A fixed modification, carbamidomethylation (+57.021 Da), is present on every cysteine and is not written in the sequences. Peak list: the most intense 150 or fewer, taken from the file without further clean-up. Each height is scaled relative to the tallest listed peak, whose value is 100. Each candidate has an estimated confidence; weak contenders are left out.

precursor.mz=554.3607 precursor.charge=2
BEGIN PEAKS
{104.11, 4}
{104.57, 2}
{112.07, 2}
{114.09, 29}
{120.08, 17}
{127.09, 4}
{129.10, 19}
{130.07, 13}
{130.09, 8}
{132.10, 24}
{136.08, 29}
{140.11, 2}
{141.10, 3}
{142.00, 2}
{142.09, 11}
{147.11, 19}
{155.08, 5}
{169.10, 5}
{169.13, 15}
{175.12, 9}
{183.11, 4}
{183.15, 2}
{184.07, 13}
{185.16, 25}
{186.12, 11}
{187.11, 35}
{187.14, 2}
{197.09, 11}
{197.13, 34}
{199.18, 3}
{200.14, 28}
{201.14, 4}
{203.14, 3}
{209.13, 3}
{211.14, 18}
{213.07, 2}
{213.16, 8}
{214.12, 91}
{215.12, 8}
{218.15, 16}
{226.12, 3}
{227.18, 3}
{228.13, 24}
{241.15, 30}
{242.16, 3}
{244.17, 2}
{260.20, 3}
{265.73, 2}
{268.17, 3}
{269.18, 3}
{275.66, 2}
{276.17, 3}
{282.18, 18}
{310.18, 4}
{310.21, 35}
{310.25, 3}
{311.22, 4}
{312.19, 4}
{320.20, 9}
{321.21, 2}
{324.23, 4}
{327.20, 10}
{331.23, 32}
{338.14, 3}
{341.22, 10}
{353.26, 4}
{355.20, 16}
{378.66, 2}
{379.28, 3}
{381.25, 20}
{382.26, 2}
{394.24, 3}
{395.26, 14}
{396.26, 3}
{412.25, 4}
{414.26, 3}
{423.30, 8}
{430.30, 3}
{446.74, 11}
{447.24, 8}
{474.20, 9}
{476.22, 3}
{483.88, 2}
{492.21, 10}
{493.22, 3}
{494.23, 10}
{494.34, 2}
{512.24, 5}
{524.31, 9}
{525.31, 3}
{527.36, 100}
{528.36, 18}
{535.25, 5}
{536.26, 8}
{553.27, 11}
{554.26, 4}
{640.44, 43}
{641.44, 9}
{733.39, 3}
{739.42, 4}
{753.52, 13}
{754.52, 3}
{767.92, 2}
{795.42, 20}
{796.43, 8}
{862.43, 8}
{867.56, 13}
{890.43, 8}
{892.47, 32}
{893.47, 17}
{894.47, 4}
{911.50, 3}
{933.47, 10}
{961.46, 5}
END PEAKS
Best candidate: [+42.0106]-VVNIIPVIAK (prob. 0.99)
Mods: acetylation on the N-terminus
Calculated mass: 1106.7063 Da
Matched intensity: 40%
Bond coverage: 9 of 9
Source protein: Neuronal-specific septin-3 (SEPTIN3, Q9UH03)
Taxon: Homo sapiens
Measured neutral mass: 1106.707 Da
Order not shown by the fragments: none
Fragment assignments: 147.11 is y1, 218.15 is y2, 331.23 is y3, 430.30 is y4, 527.36 is y5, 640.44 is y6, 753.52 is y7, 867.56 is y8, 142.09 is b1, 241.15 is b2, 355.20 is b3, 129.10 is y1-H2O, 130.09 is y1-NH3, 200.14 is y2-H2O, 114.09 is a1, 213.16 is a2, 327.20 is a3, 310.21 is internal IPV, 324.23 is internal IIP, 341.22 is internal NII, 381.25 is internal PVIA, 423.30 is internal IIPV, 201.14 is y2-H2O M+1, 311.22 is internal IPV M+1, 528.36 is y5 M+1, 641.44 is y6 M+1, 754.52 is y7 M+1

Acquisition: Species: Homo sapiens. Experimental condition: run type: fraction series; material: post-mortem brain tissue; clinical group: dementia; fraction: ERLIC fraction 04. Protein digestion was performed with trypsin. Fragmentation mode: HCD.